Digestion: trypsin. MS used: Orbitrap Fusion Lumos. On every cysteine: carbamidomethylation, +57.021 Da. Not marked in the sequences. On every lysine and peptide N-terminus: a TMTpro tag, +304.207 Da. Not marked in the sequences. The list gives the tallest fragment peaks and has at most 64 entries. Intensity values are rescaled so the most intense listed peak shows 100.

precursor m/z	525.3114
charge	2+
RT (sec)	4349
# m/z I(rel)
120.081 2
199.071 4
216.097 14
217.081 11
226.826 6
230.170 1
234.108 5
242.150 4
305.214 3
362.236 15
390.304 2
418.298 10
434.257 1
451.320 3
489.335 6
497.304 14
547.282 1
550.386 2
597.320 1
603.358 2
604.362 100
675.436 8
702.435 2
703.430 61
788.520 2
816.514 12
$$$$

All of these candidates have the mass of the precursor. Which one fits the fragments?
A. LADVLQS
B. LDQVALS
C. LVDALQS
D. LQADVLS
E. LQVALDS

A = LADVLQS. How many b and y ions match? 6 for A, 1 for B, 4 for C, 1 for D and 1 for E.

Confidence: secure
Annotated peaks:
216.10: y2-H2O
217.08: y2-NH3
234.11: y2
242.15: internal LQ
305.21: cleaved tag
390.30: a1
418.30: b1
489.34: b2
604.36: b3
675.44: a4
703.43: b4
788.52: a5
816.51: b5